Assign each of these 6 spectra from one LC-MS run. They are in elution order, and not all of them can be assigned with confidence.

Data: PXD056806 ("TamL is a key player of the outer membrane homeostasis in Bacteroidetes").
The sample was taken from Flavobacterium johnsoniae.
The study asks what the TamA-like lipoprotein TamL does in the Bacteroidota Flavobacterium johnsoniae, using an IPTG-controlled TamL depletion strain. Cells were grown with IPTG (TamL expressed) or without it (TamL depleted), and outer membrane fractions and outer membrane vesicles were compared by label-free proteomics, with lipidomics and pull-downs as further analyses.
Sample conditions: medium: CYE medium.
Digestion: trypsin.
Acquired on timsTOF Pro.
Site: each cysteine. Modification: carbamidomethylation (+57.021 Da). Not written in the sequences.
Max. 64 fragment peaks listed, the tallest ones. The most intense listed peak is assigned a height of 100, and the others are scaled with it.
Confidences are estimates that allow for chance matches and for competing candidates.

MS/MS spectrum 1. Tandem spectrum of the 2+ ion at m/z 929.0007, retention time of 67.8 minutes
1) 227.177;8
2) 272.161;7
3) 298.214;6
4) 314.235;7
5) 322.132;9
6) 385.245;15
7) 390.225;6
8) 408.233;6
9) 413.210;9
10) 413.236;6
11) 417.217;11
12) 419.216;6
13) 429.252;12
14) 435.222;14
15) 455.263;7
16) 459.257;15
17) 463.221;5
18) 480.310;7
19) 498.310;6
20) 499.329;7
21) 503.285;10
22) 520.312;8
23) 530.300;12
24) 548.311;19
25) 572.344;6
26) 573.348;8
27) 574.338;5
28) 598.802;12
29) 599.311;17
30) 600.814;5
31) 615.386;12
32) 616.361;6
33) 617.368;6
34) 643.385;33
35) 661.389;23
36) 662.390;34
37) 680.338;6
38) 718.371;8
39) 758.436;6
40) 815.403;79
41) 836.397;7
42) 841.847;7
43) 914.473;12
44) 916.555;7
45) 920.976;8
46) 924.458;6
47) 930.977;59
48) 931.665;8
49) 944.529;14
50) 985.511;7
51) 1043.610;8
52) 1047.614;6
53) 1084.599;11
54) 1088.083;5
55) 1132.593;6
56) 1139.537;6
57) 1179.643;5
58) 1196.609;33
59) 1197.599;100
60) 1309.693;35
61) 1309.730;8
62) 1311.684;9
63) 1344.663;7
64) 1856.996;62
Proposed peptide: YASLILPNAVPTGNSSPR
Conf.: very likely, 90%
Protein match: Iron complex outermembrane recepter protein (SAMN05444388_103414, A0A1M5LCE9)
Annotated peaks:
1) 227.177;8 <?>
2) 272.161;7 <int(ASL)>
3) 298.214;6 <?>
4) 314.235;7 <?>
5) 322.132;9 <?>
6) 385.245;15 <int(ASLI)>
7) 390.225;6 <?>
8) 408.233;6 <?>
9) 413.210;9 <?>
10) 413.236;6 <?>
11) 417.217;11 <b_4-H2O>
12) 419.216;6 <?>
13) 429.252;12 <?>
14) 435.222;14 <b_4>
15) 455.263;7 <?>
16) 459.257;15 <?>
17) 463.221;5 <?>
18) 480.310;7 <?>
19) 498.310;6 <?>
20) 499.329;7 <?>
21) 503.285;10 <?>
22) 520.312;8 <a_5>
23) 530.300;12 <b_5-H2O>
24) 548.311;19 <b_5>
25) 572.344;6 <?>
26) 573.348;8 <?>
27) 574.338;5 <?>
28) 598.802;12 <y_12++>
29) 599.311;17 <?>
30) 600.814;5 <?>
31) 615.386;12 <?>
32) 616.361;6 <?>
33) 617.368;6 <?>
34) 643.385;33 <b_6-H2O>
35) 661.389;23 <b_6>
36) 662.390;34 <?>
37) 680.338;6 <?>
38) 718.371;8 <?>
39) 758.436;6 <b_7>
40) 815.403;79 <y_8>
41) 836.397;7 <?>
42) 841.847;7 <?>
43) 914.473;12 <y_9>
44) 916.555;7 <?>
45) 920.976;8 <?>
46) 924.458;6 <?>
47) 930.977;59 <?>
48) 931.665;8 <?>
49) 944.529;14 <?>
50) 985.511;7 <y_10>
51) 1043.610;8 <?>
52) 1047.614;6 <?>
53) 1084.599;11 <?>
54) 1088.083;5 <?>
55) 1132.593;6 <?>
56) 1139.537;6 <?>
57) 1179.643;5 <?>
58) 1196.609;33 <y_12>
59) 1197.599;100 <?>
60) 1309.693;35 <y_13>
61) 1309.730;8 <?>
62) 1311.684;9 <?>
63) 1344.663;7 <?>
64) 1856.996;62 <prec>

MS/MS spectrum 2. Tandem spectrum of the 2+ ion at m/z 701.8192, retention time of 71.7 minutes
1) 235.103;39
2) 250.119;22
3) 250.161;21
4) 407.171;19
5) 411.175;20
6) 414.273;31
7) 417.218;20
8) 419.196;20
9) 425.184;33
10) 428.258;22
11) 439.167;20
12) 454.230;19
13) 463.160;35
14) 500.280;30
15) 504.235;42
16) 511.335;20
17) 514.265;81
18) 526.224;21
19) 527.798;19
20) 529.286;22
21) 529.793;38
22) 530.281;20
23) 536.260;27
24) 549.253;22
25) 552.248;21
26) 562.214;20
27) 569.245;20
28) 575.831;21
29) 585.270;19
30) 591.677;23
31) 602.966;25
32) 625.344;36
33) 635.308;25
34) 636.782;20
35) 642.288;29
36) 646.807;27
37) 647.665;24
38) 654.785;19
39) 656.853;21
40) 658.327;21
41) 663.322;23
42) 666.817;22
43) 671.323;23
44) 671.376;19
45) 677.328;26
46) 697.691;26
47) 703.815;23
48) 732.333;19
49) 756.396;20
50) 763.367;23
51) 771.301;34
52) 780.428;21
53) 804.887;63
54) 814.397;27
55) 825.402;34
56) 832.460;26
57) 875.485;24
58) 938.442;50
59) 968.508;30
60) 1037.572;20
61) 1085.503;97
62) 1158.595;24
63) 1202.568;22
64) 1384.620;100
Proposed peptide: TTDFNYFYGFK
Conf.: very likely, 90%
Protein match: Uncharacterized protein (Fjoh_2059, A5FI83)
Annotated peaks:
1) 235.103;39 <?>
2) 250.119;22 <?>
3) 250.161;21 <?>
4) 407.171;19 <?>
5) 411.175;20 <?>
6) 414.273;31 <?>
7) 417.218;20 <?>
8) 419.196;20 <?>
9) 425.184;33 <?>
10) 428.258;22 <?>
11) 439.167;20 <?>
12) 454.230;19 <?>
13) 463.160;35 <?>
14) 500.280;30 <?>
15) 504.235;42 <?>
16) 511.335;20 <?>
17) 514.265;81 <y_4>
18) 526.224;21 <?>
19) 527.798;19 <?>
20) 529.286;22 <?>
21) 529.793;38 <?>
22) 530.281;20 <?>
23) 536.260;27 <?>
24) 549.253;22 <?>
25) 552.248;21 <?>
26) 562.214;20 <b_5-NH3>
27) 569.245;20 <?>
28) 575.831;21 <?>
29) 585.270;19 <?>
30) 591.677;23 <?>
31) 602.966;25 <?>
32) 625.344;36 <?>
33) 635.308;25 <?>
34) 636.782;20 <?>
35) 642.288;29 <y_10-H2O++>
36) 646.807;27 <?>
37) 647.665;24 <?>
38) 654.785;19 <?>
39) 656.853;21 <?>
40) 658.327;21 <?>
41) 663.322;23 <?>
42) 666.817;22 <?>
43) 671.323;23 <?>
44) 671.376;19 <?>
45) 677.328;26 <?>
46) 697.691;26 <?>
47) 703.815;23 <?>
48) 732.333;19 <?>
49) 756.396;20 <?>
50) 763.367;23 <?>
51) 771.301;34 <?>
52) 780.428;21 <?>
53) 804.887;63 <?>
54) 814.397;27 <?>
55) 825.402;34 <?>
56) 832.460;26 <?>
57) 875.485;24 <?>
58) 938.442;50 <y_7>
59) 968.508;30 <?>
60) 1037.572;20 <?>
61) 1085.503;97 <y_8>
62) 1158.595;24 <?>
63) 1202.568;22 <?>
64) 1384.620;100 <?>

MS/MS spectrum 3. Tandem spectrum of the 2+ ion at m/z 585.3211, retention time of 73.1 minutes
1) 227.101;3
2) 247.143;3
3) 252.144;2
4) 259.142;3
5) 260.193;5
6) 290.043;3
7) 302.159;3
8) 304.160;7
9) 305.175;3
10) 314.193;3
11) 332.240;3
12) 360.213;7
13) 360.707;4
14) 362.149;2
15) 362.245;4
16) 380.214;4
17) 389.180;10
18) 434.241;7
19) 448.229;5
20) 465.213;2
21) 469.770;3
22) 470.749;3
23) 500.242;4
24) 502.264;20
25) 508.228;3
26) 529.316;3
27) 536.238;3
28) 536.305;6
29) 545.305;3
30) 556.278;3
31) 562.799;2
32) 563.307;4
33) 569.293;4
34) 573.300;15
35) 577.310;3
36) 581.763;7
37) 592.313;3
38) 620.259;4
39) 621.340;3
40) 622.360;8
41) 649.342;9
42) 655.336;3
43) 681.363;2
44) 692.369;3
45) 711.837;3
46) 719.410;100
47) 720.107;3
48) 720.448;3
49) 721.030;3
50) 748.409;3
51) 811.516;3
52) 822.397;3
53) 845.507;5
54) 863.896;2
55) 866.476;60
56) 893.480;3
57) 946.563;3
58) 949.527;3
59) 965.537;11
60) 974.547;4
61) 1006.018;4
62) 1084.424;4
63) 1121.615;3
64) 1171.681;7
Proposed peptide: GFVFPYQLAK
Conf.: very likely, 90%
Protein match: LysM domain-containing protein (SAMN05444388_103230, A0A1M5KVG6)
Annotated peaks:
1) 227.101;3 <?>
2) 247.143;3 <int(FV)>
3) 252.144;2 <?>
4) 259.142;3 <?>
5) 260.193;5 <?>
6) 290.043;3 <?>
7) 302.159;3 <?>
8) 304.160;7 <b_3>
9) 305.175;3 <?>
10) 314.193;3 <?>
11) 332.240;3 <?>
12) 360.213;7 <y_6++>
13) 360.707;4 <?>
14) 362.149;2 <?>
15) 362.245;4 <?>
16) 380.214;4 <?>
17) 389.180;10 <int(PYQ)>
18) 434.241;7 <?>
19) 448.229;5 <?>
20) 465.213;2 <?>
21) 469.770;3 <?>
22) 470.749;3 <?>
23) 500.242;4 <?>
24) 502.264;20 <int(PYQL)>
25) 508.228;3 <?>
26) 529.316;3 <?>
27) 536.238;3 <?>
28) 536.305;6 <?>
29) 545.305;3 <?>
30) 556.278;3 <?>
31) 562.799;2 <?>
32) 563.307;4 <?>
33) 569.293;4 <?>
34) 573.300;15 <int(PYQLA)>
35) 577.310;3 <?>
36) 581.763;7 <?>
37) 592.313;3 <?>
38) 620.259;4 <?>
39) 621.340;3 <?>
40) 622.360;8 <y_5>
41) 649.342;9 <?>
42) 655.336;3 <?>
43) 681.363;2 <?>
44) 692.369;3 <?>
45) 711.837;3 <?>
46) 719.410;100 <y_6>
47) 720.107;3 <?>
48) 720.448;3 <?>
49) 721.030;3 <?>
50) 748.409;3 <?>
51) 811.516;3 <?>
52) 822.397;3 <b_7-NH3>
53) 845.507;5 <?>
54) 863.896;2 <?>
55) 866.476;60 <y_7>
56) 893.480;3 <?>
57) 946.563;3 <?>
58) 949.527;3 <?>
59) 965.537;11 <y_8>
60) 974.547;4 <?>
61) 1006.018;4 <?>
62) 1084.424;4 <?>
63) 1121.615;3 <?>
64) 1171.681;7 <?>

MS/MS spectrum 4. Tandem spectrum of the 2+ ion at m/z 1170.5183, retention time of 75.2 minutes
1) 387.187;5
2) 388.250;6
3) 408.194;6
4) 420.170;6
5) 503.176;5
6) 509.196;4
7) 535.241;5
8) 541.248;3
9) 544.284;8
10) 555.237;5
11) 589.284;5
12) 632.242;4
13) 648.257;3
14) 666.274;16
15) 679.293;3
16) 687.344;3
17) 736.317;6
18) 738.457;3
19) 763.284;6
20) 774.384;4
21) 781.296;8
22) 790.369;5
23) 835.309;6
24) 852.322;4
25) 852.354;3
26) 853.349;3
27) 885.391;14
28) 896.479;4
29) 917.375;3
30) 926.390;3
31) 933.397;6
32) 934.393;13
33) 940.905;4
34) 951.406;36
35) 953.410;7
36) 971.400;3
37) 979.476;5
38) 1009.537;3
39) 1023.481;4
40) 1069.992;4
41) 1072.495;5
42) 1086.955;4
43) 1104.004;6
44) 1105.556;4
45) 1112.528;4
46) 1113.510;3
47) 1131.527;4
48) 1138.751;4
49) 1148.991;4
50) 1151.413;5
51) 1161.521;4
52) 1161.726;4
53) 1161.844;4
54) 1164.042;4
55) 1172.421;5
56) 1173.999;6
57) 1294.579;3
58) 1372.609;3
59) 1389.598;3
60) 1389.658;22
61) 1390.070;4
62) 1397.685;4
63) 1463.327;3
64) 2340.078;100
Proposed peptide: NSAETYDAVPYFVFSNSTGDR
Conf.: very likely, 90%
Protein match: Hypothetical lipoprotein (Fjoh_1394, A5FK45)
Annotated peaks:
1) 387.187;5 <?>
2) 388.250;6 <?>
3) 408.194;6 <int(PYF)>
4) 420.170;6 <?>
5) 503.176;5 <?>
6) 509.196;4 <?>
7) 535.241;5 <y_5>
8) 541.248;3 <?>
9) 544.284;8 <?>
10) 555.237;5 <?>
11) 589.284;5 <?>
12) 632.242;4 <?>
13) 648.257;3 <b_6-H2O>
14) 666.274;16 <b_6>
15) 679.293;3 <?>
16) 687.344;3 <?>
17) 736.317;6 <y_7>
18) 738.457;3 <?>
19) 763.284;6 <b_7-H2O>
20) 774.384;4 <?>
21) 781.296;8 <b_7>
22) 790.369;5 <?>
23) 835.309;6 <b_8-NH3>
24) 852.322;4 <b_8>
25) 852.354;3 <?>
26) 853.349;3 <?>
27) 885.391;14 <?>
28) 896.479;4 <?>
29) 917.375;3 <?>
30) 926.390;3 <?>
31) 933.397;6 <b_9-H2O>
32) 934.393;13 <b_9-NH3>
33) 940.905;4 <?>
34) 951.406;36 <b_9>
35) 953.410;7 <?>
36) 971.400;3 <?>
37) 979.476;5 <?>
38) 1009.537;3 <?>
39) 1023.481;4 <?>
40) 1069.992;4 <y_19++>
41) 1072.495;5 <?>
42) 1086.955;4 <?>
43) 1104.004;6 <?>
44) 1105.556;4 <?>
45) 1112.528;4 <?>
46) 1113.510;3 <y_20++>
47) 1131.527;4 <?>
48) 1138.751;4 <?>
49) 1148.991;4 <?>
50) 1151.413;5 <?>
51) 1161.521;4 <prec-H2O++>
52) 1161.726;4 <?>
53) 1161.844;4 <?>
54) 1164.042;4 <?>
55) 1172.421;5 <?>
56) 1173.999;6 <?>
57) 1294.579;3 <?>
58) 1372.609;3 <y_12-NH3>
59) 1389.598;3 <?>
60) 1389.658;22 <y_12>
61) 1390.070;4 <?>
62) 1397.685;4 <?>
63) 1463.327;3 <?>
64) 2340.078;100 <?>

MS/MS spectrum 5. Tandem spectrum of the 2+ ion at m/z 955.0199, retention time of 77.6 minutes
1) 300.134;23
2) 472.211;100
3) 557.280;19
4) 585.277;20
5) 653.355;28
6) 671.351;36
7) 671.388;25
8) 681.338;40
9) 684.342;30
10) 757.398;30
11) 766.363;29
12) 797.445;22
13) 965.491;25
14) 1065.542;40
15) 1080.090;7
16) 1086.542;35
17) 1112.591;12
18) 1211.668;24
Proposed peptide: DIENIIVDEAGGNPILVK
Conf.: toss-up, 60%
Annotated peaks:
1) 300.134;23 <int(AGGN)>
2) 472.211;100 <b_4>
3) 557.280;19 <?>
4) 585.277;20 <b_5>
5) 653.355;28 <?>
6) 671.351;36 <?>
7) 671.388;25 <?>
8) 681.338;40 <b_6-NH3>
9) 684.342;30 <?>
10) 757.398;30 <?>
11) 766.363;29 <?>
12) 797.445;22 <b_7>
13) 965.491;25 <?>
14) 1065.542;40 <?>
15) 1080.090;7 <?>
16) 1086.542;35 <?>
17) 1112.591;12 <y_11>
18) 1211.668;24 <y_12>

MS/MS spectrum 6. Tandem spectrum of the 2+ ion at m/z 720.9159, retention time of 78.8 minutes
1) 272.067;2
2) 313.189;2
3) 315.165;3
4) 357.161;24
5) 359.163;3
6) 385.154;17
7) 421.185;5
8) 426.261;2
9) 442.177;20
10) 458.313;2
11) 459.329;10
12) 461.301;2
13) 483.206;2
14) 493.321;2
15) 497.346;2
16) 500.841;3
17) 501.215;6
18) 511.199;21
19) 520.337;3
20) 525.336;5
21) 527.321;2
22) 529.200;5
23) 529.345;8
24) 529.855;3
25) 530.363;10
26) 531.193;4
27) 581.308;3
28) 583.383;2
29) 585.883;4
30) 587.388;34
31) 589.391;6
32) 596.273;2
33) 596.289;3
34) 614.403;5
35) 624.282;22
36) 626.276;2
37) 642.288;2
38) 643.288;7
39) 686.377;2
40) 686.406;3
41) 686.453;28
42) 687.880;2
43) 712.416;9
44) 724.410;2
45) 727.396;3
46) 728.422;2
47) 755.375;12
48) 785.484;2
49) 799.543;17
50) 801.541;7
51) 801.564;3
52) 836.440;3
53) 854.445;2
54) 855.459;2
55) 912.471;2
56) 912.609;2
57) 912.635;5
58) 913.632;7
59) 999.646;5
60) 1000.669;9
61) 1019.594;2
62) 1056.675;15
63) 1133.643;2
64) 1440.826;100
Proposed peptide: LKPETMPGGAALKK
Conf.: toss-up, 60%
Annotated peaks:
1) 272.067;2 <?>
2) 313.189;2 <?>
3) 315.165;3 <?>
4) 357.161;24 <?>
5) 359.163;3 <?>
6) 385.154;17 <?>
7) 421.185;5 <?>
8) 426.261;2 <?>
9) 442.177;20 <?>
10) 458.313;2 <?>
11) 459.329;10 <y_4>
12) 461.301;2 <?>
13) 483.206;2 <?>
14) 493.321;2 <?>
15) 497.346;2 <?>
16) 500.841;3 <?>
17) 501.215;6 <?>
18) 511.199;21 <?>
19) 520.337;3 <?>
20) 525.336;5 <?>
21) 527.321;2 <?>
22) 529.200;5 <?>
23) 529.345;8 <?>
24) 529.855;3 <?>
25) 530.363;10 <y_5>
26) 531.193;4 <?>
27) 581.308;3 <?>
28) 583.383;2 <?>
29) 585.883;4 <?>
30) 587.388;34 <y_6>
31) 589.391;6 <?>
32) 596.273;2 <?>
33) 596.289;3 <?>
34) 614.403;5 <?>
35) 624.282;22 <?>
36) 626.276;2 <?>
37) 642.288;2 <?>
38) 643.288;7 <?>
39) 686.377;2 <?>
40) 686.406;3 <?>
41) 686.453;28 <?>
42) 687.880;2 <?>
43) 712.416;9 <prec-NH3++>
44) 724.410;2 <?>
45) 727.396;3 <?>
46) 728.422;2 <?>
47) 755.375;12 <?>
48) 785.484;2 <?>
49) 799.543;17 <?>
50) 801.541;7 <?>
51) 801.564;3 <?>
52) 836.440;3 <b_8-H2O>
53) 854.445;2 <b_8>
54) 855.459;2 <y_9-NH3>
55) 912.471;2 <?>
56) 912.609;2 <?>
57) 912.635;5 <?>
58) 913.632;7 <?>
59) 999.646;5 <?>
60) 1000.669;9 <?>
61) 1019.594;2 <?>
62) 1056.675;15 <?>
63) 1133.643;2 <?>
64) 1440.826;100 <prec>